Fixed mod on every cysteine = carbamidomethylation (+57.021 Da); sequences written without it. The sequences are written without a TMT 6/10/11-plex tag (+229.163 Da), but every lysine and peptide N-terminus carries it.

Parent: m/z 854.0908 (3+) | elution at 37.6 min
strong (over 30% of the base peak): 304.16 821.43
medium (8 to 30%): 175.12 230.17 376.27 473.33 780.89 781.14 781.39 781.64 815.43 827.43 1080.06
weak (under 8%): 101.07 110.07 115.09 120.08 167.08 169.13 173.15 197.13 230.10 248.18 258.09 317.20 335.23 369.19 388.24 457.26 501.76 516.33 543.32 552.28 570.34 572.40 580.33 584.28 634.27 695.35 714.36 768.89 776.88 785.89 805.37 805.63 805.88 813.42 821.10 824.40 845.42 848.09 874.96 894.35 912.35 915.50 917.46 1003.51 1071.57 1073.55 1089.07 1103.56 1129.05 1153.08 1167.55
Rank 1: SAS[+79.9663]QEVLSTVKEESQDER - 0.99
Modifications: phosphorylation on S3
Theoretical neutral mass: 2559.2471 Da
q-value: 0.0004
From protein: Phosphatidylinositol-4-phosphate 5-kinase, type I, beta a isoform X1 (pip5k1ba, A0AC58GJM7)
Residues: 419-436
Protein's organism: Danio rerio
Measured neutral mass: 2559.251 Da
Fragment matches:
ion	m/z
Q immonium	101.07
y(1)	175.12
intact tag	230.17
y(2)	304.16
b(1)	317.20
b(2)	388.24
b(3)-H3PO4	457.26
y(5)	634.27
b(5)-H3PO4	714.36
y(11)^2+	768.89
b(6)-H3PO4	813.42
p-H3PO4^3+	821.43
p-H2O^3+	848.09
y(13)^2+	874.96
y(15)^2+	1003.51
y(17)-H3PO4^2+	1073.55
b(16)-H3PO4^2+	1080.06
b(16)^2+	1129.05

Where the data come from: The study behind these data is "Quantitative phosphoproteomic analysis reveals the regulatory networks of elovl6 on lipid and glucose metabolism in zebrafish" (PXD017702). The analysed material came from Danio rerio. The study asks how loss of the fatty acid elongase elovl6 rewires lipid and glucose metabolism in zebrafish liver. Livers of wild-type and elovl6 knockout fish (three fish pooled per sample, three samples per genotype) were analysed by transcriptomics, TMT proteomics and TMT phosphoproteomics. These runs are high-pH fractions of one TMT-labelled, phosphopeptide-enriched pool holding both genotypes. Sample conditions: material: liver; extract: IMAC phosphopeptide enrichment; tmt mix: wild type and elovl6 knockout livers. The enzyme used for digestion was trypsin. For these measurements the instrument was Q Exactive Plus and fragmentation was done by HCD.